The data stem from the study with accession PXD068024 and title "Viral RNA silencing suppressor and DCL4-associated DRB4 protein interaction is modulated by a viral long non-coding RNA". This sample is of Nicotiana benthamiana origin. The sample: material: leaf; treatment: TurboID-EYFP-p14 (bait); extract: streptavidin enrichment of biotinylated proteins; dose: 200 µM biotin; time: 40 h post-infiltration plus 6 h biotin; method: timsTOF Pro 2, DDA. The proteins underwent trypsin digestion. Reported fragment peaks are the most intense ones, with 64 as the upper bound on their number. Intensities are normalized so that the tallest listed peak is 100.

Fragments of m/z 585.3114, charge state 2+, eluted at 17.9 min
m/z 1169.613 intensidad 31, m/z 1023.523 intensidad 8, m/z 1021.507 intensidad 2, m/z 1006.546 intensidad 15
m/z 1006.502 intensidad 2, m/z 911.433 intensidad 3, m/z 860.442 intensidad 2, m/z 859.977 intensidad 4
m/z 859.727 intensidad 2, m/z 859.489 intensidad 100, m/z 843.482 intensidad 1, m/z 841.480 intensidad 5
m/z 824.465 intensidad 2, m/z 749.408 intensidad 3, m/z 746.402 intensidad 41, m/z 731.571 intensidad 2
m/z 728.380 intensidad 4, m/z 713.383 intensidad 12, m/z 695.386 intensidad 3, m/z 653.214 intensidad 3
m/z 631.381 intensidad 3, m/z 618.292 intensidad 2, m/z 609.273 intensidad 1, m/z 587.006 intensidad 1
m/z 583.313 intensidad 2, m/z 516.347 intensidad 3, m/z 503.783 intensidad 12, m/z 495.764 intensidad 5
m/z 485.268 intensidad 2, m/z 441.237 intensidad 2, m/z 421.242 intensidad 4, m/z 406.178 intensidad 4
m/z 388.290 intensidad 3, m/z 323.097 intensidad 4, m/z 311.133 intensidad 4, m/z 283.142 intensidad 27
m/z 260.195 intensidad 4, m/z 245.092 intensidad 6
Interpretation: YFLDDQKLK [high]
Calculated monoisotopic mass: 1168.6128 Da
Error: -3.9 ppm
Matched intensity: 80%
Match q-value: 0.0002
Observed mass: 1168.608 Da
Stretches of unproven order: none
What each peak is: 260.195 (y2+), 283.142 (a2+), 311.133 (b2+), 388.290 (y3+), 421.242 (y7-H2O++), 485.268 (int(DQKL)), 503.783 (y8++), 516.347 (y4+), 631.381 (y5+), 728.380 (y6-H2O+), 746.402 (y6+), 841.480 (y7-H2O+), 859.489 (y7+), 1006.502 (b8-NH3+), 1006.546 (y8+), 1023.523 (b8+), 1169.613 (p+)